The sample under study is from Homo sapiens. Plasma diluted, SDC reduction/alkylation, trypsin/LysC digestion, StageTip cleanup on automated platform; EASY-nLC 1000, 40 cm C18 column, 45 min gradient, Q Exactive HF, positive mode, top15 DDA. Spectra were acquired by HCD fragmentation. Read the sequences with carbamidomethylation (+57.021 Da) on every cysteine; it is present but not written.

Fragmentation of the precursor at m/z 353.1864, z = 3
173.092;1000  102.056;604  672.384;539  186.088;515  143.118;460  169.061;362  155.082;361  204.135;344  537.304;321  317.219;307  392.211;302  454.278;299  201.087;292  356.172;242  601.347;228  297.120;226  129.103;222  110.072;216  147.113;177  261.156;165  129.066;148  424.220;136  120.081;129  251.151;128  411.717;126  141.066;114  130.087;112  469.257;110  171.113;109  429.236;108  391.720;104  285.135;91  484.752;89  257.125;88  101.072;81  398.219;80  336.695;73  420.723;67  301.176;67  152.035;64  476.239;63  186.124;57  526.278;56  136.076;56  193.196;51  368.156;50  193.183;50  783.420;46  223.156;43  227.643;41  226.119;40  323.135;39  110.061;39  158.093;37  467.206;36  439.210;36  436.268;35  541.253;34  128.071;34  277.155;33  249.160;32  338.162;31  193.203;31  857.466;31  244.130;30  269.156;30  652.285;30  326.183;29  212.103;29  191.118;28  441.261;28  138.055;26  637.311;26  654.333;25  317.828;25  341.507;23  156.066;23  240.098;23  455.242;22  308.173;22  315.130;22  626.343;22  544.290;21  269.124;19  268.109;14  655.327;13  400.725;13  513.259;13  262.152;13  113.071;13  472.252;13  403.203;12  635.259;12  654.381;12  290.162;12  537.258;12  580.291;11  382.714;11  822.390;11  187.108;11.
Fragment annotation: 101.072: Q immonium, 102.056: E immonium, 110.072: H immonium, 120.081: F immonium, 129.103: y1-H2O, 130.087: y1-NH3, 143.118: int(LG-CO), 147.113: y1, 158.093: int(GQ-CO), 171.113: int(LG), 173.092: a2, 186.088: int(GQ), 186.124: y2-H2O, 187.108: y2-NH3, 201.087: b2, 204.135: y2, 223.156: int(HL-CO), 227.643: y4++, 240.098: b3-H2O, 251.151: int(HL), 257.125: int(GQA), 285.135: int(FH), 297.120: int(EGQ-H2O), 301.176: y5++, 308.173: int(HLG), 315.130: int(EGQ), 317.219: y3, 336.695: y6++, 356.172: int(AFH), 368.156: b4-H2O, 392.211: y7-NH3++, 398.219: int(FHL), 400.725: y7++, 420.723: y8-NH3++, 429.236: y8++, 436.268: y4-H2O, 454.278: y4, 455.242: int(FHLG), 469.257: int(AFHL), 484.752: y9-H2O++, 601.347: y5, 672.384: y6, 783.420: y7-NH3, 857.466: y8
Interpretation: AEGQAFHLGK
Est. probability: 99%
Modified residues: none
Theoretical neutral mass: 1056.5352 Da
Cleavages seen: 8 of 9
Protein match: Apolipoprotein D (APOD, P05090)
Species: Homo sapiens
Stretches of unproven order: A1-E2